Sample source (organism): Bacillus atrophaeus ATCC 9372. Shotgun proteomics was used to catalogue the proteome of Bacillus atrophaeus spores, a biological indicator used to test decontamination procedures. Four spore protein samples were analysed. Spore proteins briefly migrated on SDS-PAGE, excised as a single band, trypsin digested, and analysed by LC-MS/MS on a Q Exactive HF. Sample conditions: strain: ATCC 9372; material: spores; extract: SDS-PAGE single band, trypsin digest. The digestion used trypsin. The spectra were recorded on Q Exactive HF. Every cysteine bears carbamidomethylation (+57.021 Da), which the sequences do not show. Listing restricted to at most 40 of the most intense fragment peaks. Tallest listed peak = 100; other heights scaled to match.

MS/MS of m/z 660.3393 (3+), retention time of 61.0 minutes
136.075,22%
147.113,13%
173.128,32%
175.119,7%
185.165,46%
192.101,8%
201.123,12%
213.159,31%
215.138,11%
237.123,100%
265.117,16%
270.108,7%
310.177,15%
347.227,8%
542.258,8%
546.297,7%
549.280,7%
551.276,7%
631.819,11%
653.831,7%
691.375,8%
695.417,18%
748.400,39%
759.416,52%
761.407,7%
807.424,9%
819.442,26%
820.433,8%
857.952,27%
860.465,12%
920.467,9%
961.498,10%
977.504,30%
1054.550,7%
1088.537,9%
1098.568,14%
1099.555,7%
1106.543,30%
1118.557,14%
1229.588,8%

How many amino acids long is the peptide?
17 amino acid residues.

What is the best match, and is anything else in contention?
TYTGTILMHQTSVHVYK
Confidence: almost certain, 99%
Alternatives: none

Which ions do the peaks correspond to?
y1 (147.113), y2 (310.177), y4 (546.297), y8 (961.498), y9 (1098.568), y10 (1229.588), y14^2 (807.424), y15^2 (857.952), b2 (265.117), a2 (237.123), Y immonium (136.075)
Probably mixed in: SLGSNTPINM(ox)IR (2+, m/z 659.84): y1 (175.119), b2 (201.123), y4 (549.280), y6 (759.416), y7 (860.465), y10 (1118.557)